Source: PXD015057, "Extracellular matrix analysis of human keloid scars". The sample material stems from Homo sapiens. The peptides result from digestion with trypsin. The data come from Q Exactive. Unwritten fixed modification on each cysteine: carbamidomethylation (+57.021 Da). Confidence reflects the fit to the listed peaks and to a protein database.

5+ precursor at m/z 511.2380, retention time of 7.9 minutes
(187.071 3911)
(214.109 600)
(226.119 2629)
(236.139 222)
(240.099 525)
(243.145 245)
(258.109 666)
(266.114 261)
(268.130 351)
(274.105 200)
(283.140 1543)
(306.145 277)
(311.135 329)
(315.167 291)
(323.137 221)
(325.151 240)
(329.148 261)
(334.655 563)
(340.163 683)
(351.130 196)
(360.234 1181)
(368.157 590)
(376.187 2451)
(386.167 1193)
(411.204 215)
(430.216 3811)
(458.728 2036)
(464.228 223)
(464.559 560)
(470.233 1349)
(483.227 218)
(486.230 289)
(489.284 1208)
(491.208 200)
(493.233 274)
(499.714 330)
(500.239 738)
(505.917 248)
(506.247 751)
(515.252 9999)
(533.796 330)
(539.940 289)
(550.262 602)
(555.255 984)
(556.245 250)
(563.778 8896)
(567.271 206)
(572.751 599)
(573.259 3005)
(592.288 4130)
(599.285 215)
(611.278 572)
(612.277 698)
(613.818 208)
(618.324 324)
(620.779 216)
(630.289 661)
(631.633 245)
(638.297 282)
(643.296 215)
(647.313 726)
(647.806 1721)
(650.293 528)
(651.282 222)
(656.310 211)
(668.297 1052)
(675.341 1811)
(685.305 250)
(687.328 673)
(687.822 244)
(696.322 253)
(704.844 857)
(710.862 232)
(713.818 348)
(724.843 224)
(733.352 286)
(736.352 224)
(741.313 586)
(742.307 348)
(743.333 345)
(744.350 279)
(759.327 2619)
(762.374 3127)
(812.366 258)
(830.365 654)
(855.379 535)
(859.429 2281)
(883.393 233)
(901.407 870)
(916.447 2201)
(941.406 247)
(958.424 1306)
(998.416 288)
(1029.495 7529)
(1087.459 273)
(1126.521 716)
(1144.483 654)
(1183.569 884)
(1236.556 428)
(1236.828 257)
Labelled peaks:
360.234  y3
489.284  y4
618.324  y5
675.341  y6
762.374  y7
859.429  y8
430.216  y8++
916.447  y9
458.728  y9++
1029.495  y10
515.252  y10++
563.778  y11++
376.187  y11+++
1183.569  y12
592.288  y12++
656.310  y13++
704.844  y14++
470.233  y14+++
733.352  y15++
187.071  b2
274.105  b3
573.259  b6
630.289  b7
759.327  b8
1087.459  b12
1144.483  b13
572.751  b13++
685.305  b15++
713.818  b16++
236.139  y4-H2O++
744.350  y7-H2O
506.247  y10-H2O++
647.313  y13-H2O++
647.806  y13-NH3++
696.322  y14-NH3++
724.843  y15-NH3++
555.255  b6-H2O
556.245  b6-NH3
612.277  b7-H2O
741.313  b8-H2O
742.307  b8-NH3
998.416  b11-H2O
499.714  b11-H2O++
226.119  internal-PQ
240.099  internal-P[Oxidation]GS-H2O
243.145  internal-NK
258.109  internal-P[Oxidation]GS
268.130  internal-GPP[Oxidation]
283.140  internal-GPQ
315.167  internal-KGE
325.151  internal-GPP[Oxidation]G
329.148  internal-P[Oxidation]GSA
340.163  internal-GPQG
386.167  internal-P[Oxidation]GSAG
550.262  internal-PQGPP[Oxidation]G
Peptide call: GESGNKGEP[Oxidation]GSAGPQGPP[Oxidation]GPSGEEGKR
P(correct): 0.70
Alternative assignments: something else, probability 0.30